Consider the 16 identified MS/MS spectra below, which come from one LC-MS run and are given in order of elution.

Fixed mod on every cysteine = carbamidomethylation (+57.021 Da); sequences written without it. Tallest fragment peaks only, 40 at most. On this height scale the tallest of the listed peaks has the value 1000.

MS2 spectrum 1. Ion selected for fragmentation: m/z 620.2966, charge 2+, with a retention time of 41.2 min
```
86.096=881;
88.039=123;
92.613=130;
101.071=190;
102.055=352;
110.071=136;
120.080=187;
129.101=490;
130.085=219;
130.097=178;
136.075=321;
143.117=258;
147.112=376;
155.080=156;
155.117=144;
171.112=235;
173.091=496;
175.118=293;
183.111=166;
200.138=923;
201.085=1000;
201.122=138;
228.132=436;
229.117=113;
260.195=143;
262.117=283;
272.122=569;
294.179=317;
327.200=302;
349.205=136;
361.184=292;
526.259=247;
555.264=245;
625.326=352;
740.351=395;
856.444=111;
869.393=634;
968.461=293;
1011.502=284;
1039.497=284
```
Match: AEAVEDVYTSR (confident, 99%)
Monoisotopic mass: 1238.5779 Da
Intensity explained: 42%
Marked peaks: 201.085 = b2, 869.393 = y7, 272.122 = b3, 173.091 = a2, 740.351 = y6, 102.055 = immonium E, 625.326 = y5, 136.075 = immonium Y, 175.118 = y1, 968.461 = y8, 1039.497 = y9, 526.259 = y4, 88.039 = immonium D

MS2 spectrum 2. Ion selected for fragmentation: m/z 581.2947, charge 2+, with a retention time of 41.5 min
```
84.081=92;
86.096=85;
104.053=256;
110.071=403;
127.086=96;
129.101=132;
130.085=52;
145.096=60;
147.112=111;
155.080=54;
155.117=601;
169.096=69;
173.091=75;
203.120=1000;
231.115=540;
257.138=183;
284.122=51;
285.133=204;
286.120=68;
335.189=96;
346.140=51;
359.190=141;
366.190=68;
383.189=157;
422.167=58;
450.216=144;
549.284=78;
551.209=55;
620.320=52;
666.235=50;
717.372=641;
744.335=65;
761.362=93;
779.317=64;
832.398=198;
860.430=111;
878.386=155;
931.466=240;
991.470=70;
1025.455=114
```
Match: VMVDPAVDTSK (confident, 99%)
Monoisotopic mass: 1160.5747 Da
Intensity explained: 60%
Marked peaks: 203.120 = a2, 717.372 = y7, 231.115 = b2, 104.053 = immonium M, 931.466 = y9, 832.398 = y8, 383.189 = int. VDPA, 450.216 = y4, 359.190 = y7^2, 129.101 = y1-18, 147.112 = y1, 335.189 = y3, 84.081 = immonium K-17, 549.284 = y5, 169.096 = int. PA, 130.085 = y1-17, 620.320 = y6, 284.122 = int. DPA, 346.140 = int. MVD
Probably co-isolated: HFVLDECDK, 2+, precursor 581.76. Ions: 285.133 = b2, 422.167 = y3, 551.209 = y4, 666.235 = y5, 779.317 = y6, 878.386 = y7, 1025.455 = y8

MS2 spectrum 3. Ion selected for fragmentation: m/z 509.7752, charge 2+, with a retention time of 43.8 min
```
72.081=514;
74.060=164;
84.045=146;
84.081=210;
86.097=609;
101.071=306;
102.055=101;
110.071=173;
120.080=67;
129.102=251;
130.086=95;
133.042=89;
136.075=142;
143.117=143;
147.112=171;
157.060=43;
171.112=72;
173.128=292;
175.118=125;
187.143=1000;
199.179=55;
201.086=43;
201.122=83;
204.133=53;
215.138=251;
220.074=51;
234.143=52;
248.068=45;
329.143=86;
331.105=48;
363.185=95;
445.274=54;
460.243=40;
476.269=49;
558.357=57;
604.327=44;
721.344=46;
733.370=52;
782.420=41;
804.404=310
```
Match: TLAEQLTDK (confident, 99%)
Monoisotopic mass: 1017.5342 Da
Intensity explained: 64%
Marked peaks: 187.143 = a2, 86.097 = immonium L/I, 804.404 = y7, 101.071 = immonium Q, 129.102 = y1-18, 215.138 = b2, 84.081 = immonium K-17, 147.112 = y1, 74.060 = a1, 84.045 = immonium E-18, 102.055 = immonium E, 130.086 = y1-17, 363.185 = y3, 329.143 = int. AEQ, 733.370 = y6, 476.269 = y4, 604.327 = y5, 201.086 = int. AE

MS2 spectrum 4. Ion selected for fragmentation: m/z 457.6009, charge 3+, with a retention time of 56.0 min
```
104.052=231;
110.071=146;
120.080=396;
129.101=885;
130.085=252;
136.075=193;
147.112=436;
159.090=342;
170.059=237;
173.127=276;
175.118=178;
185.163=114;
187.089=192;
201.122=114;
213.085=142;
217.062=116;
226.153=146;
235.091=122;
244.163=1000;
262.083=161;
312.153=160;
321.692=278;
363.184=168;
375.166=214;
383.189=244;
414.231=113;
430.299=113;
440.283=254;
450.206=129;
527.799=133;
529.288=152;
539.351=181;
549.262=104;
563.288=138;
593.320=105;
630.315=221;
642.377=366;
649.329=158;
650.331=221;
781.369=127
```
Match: IKGDITTPDVAIK (fairly confident, 90%)
Monoisotopic mass: 1369.7817 Da
Intensity explained: 26%
Marked peaks: 129.101 = y1-18, 147.112 = y1, 642.377 = y6, 321.692 = y6^2, 130.085 = y1-17, 414.231 = b4, 430.299 = y4

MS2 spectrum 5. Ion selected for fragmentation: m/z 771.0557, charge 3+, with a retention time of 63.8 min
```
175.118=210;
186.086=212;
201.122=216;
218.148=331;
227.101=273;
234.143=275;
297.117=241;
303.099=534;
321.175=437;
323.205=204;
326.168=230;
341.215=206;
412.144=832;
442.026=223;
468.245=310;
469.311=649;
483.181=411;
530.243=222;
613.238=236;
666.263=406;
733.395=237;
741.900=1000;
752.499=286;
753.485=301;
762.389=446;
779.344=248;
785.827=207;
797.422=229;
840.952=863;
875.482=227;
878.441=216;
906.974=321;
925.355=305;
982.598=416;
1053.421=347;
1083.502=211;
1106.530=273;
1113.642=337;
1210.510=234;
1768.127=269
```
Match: QGQDAMPTPNSAMSALNKPPKK (fairly confident, 90%)
Monoisotopic mass: 2310.1460 Da
Intensity explained: 41%
Marked peaks: 741.900 = y14^2, 840.952 = y16^2, 412.144 = b4-17, 469.311 = y4, 982.598 = y9, 483.181 = b5-17, 1113.642 = y10, 297.117 = b3-17, 733.395 = y14-17^2, 613.238 = b6-18, 186.086 = b2, 323.205 = int. KPP

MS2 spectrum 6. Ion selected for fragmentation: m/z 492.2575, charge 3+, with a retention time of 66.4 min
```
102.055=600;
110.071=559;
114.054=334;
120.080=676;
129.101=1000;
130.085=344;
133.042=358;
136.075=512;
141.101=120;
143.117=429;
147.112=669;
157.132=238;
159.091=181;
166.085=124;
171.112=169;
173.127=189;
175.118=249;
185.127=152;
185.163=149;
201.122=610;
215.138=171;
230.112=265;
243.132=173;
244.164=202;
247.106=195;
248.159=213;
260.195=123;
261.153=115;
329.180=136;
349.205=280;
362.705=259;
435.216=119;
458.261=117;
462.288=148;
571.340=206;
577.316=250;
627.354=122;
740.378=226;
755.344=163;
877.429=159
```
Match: KSELLPADWSSNK (fairly confident, 90%)
Monoisotopic mass: 1473.7464 Da
Intensity explained: 31%
Marked peaks: 129.101 = y1-18, 147.112 = y1, 102.055 = immonium E, 130.085 = y1-17, 571.340 = b5, 159.091 = immonium W, 166.085 = y3-17^2, 435.216 = y4, 458.261 = b4, 261.153 = y2

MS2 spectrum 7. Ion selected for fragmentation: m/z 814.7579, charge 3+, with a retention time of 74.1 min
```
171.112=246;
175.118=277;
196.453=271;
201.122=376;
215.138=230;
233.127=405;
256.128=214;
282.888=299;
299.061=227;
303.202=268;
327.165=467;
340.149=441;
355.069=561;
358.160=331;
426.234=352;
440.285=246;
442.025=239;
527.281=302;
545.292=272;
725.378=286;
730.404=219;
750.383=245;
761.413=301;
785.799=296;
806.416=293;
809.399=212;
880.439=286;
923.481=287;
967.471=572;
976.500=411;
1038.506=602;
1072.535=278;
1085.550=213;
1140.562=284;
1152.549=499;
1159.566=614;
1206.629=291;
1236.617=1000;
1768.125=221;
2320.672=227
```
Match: SPAAVTPTPTPSVPYTNGTTVQQK (fairly confident, 90%)
Monoisotopic mass: 2441.2438 Da
Intensity explained: 30%
Marked peaks: 1236.617 = y11, 327.165 = b4, 976.500 = y9, 426.234 = b5, 527.281 = b6, 761.413 = y7, 1206.629 = b13, 923.481 = b10, 725.378 = b8, 256.128 = b3, 1085.550 = y21-17^2
Probably co-isolated: ASGNFNASADAEALYK, 2+, precursor 814.88. Ions: 809.399 = y7, 880.439 = y8, 967.471 = y9, 1038.506 = y10, 1152.549 = y11

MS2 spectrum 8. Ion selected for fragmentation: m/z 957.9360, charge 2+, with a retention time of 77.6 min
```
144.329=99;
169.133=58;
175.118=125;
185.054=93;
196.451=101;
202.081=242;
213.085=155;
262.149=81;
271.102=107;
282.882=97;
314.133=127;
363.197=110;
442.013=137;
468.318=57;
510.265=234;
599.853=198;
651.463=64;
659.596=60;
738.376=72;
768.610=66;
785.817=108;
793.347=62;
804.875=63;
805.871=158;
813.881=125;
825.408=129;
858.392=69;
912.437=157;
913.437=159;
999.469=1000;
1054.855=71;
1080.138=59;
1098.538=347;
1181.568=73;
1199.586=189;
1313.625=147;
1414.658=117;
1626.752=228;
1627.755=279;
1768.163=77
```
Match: NSSPDTNTVSSSLDFTSR (confident, 99%)
Monoisotopic mass: 1913.8603 Da
Intensity explained: 72%
Marked peaks: 999.469 = y9, 1098.538 = y10, 1627.755 = y15 M+1, 202.081 = b2, 510.265 = y4, 1626.752 = y15, 1199.586 = y11, 913.437 = y8 M+1, 912.437 = y8, 213.085 = int. PD, 1313.625 = y12, 825.408 = y7, 314.133 = int. PDT, 813.881 = y15^2, 175.118 = y1, 363.197 = y3, 271.102 = b3-18, 185.054 = b2-17, 262.149 = y2, 1181.568 = y11-18, 738.376 = y6, 804.875 = y15-18^2

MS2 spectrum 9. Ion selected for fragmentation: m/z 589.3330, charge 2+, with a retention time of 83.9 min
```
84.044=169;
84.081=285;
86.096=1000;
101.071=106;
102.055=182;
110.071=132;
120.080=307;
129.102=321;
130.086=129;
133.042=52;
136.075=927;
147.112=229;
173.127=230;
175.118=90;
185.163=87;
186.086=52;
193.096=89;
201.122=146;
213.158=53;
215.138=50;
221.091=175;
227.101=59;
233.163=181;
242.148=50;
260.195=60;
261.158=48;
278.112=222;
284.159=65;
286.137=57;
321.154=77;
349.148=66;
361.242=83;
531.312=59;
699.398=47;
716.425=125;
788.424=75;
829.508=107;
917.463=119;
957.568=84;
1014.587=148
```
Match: YGGALQNLTLK (confident, 99%)
Monoisotopic mass: 1176.6503 Da
Intensity explained: 70%
Marked peaks: 86.096 = immonium L/I, 136.075 = immonium Y, 129.102 = y1-18, 84.081 = immonium K-17, 147.112 = y1, 278.112 = b3, 221.091 = b2, 84.044 = immonium Q-17, 1014.587 = y10, 130.086 = y1-17, 716.425 = y6, 829.508 = y7, 101.071 = immonium Q, 193.096 = a2, 957.568 = y9, 361.242 = y3, 321.154 = a4, 349.148 = b4, 260.195 = y2, 186.086 = int. GGA, 242.148 = int. LQ, 215.138 = int. LT, 699.398 = y6-17

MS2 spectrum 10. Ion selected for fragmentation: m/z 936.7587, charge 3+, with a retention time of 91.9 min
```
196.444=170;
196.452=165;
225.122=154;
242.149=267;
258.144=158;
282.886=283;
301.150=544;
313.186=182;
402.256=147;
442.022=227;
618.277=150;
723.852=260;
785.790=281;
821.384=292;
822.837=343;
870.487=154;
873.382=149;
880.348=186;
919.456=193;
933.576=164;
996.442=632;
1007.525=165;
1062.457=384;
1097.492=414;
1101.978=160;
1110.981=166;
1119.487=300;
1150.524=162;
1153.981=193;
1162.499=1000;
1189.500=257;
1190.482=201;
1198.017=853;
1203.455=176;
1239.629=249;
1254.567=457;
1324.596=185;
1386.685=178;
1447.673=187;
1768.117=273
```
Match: TAQLASNMGNCVDQFEAPEEVDRAR (fairly confident, 90%)
Monoisotopic mass: 2807.2603 Da
Intensity explained: 41%
Marked peaks: 1162.499 = y20^2, 1198.017 = y21^2, 996.442 = y17^2, 301.150 = b3, 1254.567 = y22^2, 723.852 = y12^2, 1189.500 = y21-17^2, 1153.981 = y20-17^2, 313.186 = int. AQL, 402.256 = y3

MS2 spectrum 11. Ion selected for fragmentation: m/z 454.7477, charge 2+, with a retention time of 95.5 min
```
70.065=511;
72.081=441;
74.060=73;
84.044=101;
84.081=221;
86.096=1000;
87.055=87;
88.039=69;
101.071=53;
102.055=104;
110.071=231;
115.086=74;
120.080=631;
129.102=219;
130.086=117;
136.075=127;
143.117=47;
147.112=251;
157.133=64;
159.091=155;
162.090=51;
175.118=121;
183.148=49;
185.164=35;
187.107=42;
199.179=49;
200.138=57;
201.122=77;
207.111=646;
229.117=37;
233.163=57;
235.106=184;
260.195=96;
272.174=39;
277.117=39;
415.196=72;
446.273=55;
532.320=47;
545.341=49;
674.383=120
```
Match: SFEVWIK (confident, 99%)
Monoisotopic mass: 907.4804 Da
Intensity explained: 71%
Marked peaks: 86.096 = immonium L/I, 207.111 = a2, 120.080 = immonium F, 72.081 = immonium V, 147.112 = y1, 84.081 = immonium K-17, 129.102 = y1-18, 235.106 = b2, 159.091 = immonium W, 674.383 = y5, 130.086 = y1-17, 102.055 = immonium E, 84.044 = immonium E-18, 260.195 = y2, 201.122 = int. EV-28, 415.196 = int. EVW, 446.273 = y3, 545.341 = y4, 277.117 = int. FE, 229.117 = int. EV

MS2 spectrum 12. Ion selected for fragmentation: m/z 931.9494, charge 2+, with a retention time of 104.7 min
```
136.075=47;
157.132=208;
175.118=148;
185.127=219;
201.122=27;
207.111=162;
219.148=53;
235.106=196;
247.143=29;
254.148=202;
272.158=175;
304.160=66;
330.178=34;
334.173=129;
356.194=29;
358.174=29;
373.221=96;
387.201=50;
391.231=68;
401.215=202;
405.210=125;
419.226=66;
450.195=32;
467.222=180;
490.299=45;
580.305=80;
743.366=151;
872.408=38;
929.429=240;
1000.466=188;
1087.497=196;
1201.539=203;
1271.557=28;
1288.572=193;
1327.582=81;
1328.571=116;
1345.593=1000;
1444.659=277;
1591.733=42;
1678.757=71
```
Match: AISFVGSNSAGEYIYER (confident, 99%)
Monoisotopic mass: 1861.8846 Da
Intensity explained: 92%
Marked peaks: 1345.593 = y12, 1444.659 = y13, 929.429 = y7, 185.127 = b2, 157.132 = a2, 1201.539 = y10, 254.148 = b3-18, 401.215 = b4-18, 235.106 = int. SF, 1087.497 = y9, 1288.572 = y11, 1000.466 = y8, 467.222 = y3, 272.158 = b3, 207.111 = int. SF-28, 743.366 = y5, 175.118 = y1, 334.173 = int. SFV, 1328.571 = y12-17, 1327.582 = y12-18, 580.305 = y4, 1678.757 = y15, 391.231 = a4, 304.160 = y2, 419.226 = b4, 219.148 = int. FV-28, 136.075 = immonium Y, 1591.733 = y14, 872.408 = y6, 450.195 = y3-17, 247.143 = int. FV, 201.122 = int. IS

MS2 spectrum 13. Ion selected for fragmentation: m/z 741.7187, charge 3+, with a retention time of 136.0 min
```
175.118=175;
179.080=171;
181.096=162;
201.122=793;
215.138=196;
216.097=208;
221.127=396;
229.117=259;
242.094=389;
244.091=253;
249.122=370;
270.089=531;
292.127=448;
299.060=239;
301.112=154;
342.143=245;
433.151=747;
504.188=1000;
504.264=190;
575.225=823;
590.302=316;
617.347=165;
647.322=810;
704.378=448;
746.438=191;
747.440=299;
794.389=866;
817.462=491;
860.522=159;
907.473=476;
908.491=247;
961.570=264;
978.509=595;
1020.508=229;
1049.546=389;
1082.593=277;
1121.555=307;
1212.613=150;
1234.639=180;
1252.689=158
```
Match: YQLELSQSQDTLLSIEEVK (fairly confident, 90%)
Monoisotopic mass: 2222.1318 Da
Intensity explained: 12%
Marked peaks: 817.462 = y7, 292.127 = b2, 704.378 = y6, 504.264 = y4, 617.347 = y5

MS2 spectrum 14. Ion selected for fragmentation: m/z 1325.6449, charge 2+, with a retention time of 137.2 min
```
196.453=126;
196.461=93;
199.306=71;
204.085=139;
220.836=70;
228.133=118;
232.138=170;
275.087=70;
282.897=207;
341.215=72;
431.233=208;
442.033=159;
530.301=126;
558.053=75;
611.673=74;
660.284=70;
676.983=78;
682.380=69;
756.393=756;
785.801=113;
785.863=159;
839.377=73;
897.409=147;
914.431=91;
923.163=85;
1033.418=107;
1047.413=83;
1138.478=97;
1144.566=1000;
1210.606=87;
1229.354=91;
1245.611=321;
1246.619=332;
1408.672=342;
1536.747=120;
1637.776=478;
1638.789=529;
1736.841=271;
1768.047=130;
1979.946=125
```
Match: NLLENSGWVTQYTPYQPEVAQGR (confident, 99%)
Monoisotopic mass: 2649.2823 Da
Intensity explained: 68%
Marked peaks: 1144.566 = y10, 756.393 = y7, 1638.789 = y14 M+1, 1637.776 = y14, 1408.672 = y12, 1246.619 = y11 M+1, 1245.611 = y11, 1736.841 = y15, 431.233 = y4, 232.138 = y2, 897.409 = b8-17, 530.301 = y5, 1979.946 = y17, 228.133 = b2, 914.431 = b8, 341.215 = b3

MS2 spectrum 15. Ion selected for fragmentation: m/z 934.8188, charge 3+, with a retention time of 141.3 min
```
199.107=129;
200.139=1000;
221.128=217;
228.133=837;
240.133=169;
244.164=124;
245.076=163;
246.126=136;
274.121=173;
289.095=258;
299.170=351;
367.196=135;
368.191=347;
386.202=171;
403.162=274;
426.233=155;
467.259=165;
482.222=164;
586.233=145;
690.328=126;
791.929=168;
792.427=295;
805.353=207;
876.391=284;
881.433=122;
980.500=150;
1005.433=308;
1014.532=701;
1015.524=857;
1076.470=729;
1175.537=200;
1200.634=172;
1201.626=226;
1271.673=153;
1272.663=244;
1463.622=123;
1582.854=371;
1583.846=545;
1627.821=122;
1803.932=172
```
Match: NIASVCLEIGYPTLASVPHSVINGYK (fairly confident, 90%)
Monoisotopic mass: 2801.4422 Da
Intensity explained: 54%
Marked peaks: 200.139 = a2, 228.133 = b2, 1014.532 = y9, 1583.846 = y15 M+1, 1582.854 = y15, 299.170 = b3, 368.191 = b4-18, 792.427 = y15^2 M+1, 403.162 = int. CLE, 274.121 = int. CL, 1200.634 = y11, 386.202 = b4, 791.929 = y15^2, 467.259 = b5-18, 1271.673 = y12, 246.126 = int. CL-28, 367.196 = y3, 199.107 = int. PT
Probably co-isolated: TFPTINPATGEVICQVAEADEADVEK, 3+, precursor 935.44. Ions: 690.328 = y6, 805.353 = y7, 876.391 = y8, 1005.433 = y9, 1076.470 = y10, 1175.537 = y11, 1463.622 = y13

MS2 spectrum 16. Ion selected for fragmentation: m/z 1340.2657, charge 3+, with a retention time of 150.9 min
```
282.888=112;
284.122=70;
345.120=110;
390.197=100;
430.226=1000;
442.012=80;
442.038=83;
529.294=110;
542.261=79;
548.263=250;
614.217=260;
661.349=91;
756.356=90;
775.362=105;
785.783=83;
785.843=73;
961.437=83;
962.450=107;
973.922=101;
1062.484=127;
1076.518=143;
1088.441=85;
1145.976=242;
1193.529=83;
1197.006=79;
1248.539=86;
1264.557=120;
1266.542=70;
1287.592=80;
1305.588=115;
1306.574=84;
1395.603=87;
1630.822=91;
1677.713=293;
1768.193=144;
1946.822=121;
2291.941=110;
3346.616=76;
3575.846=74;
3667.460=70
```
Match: GSSWNNPDVMVVDLLTPCSPGDPNAMAMTWMDVPGEK (fairly confident, 90%)
Monoisotopic mass: 4017.7716 Da
Intensity explained: 52%
Marked peaks: 430.226 = y4, 614.217 = int. PCSPGD, 1145.976 = y21^2, 1062.484 = y9, 1946.822 = y18, 1264.557 = y11, 529.294 = y5, 345.120 = int. PCS, 775.362 = y7, 973.922 = y18^2, 1395.603 = y12, 1088.441 = b10, 961.437 = y8, 1193.529 = y10, 542.261 = int. PDVMV, 284.122 = int. PGE

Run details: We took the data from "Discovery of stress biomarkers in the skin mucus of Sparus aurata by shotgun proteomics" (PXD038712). Species of origin: Sparus aurata. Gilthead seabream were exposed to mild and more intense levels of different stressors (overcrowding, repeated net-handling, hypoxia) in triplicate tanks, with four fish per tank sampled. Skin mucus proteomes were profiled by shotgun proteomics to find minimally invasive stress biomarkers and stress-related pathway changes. Skin mucus diluted, solubilised with DTT/EDTA buffer, cleaned up with a 2D clean-up kit, SP3 preparation, trypsin/LysC digestion; nanoLC C18 (50 cm) on Q Exactive, positive DDA top-10 HCD. Conditions of this sample: material: skin mucus; treatment: repeated net-handling. Proteolysis was carried out with trypsin. Run on Q Exactive.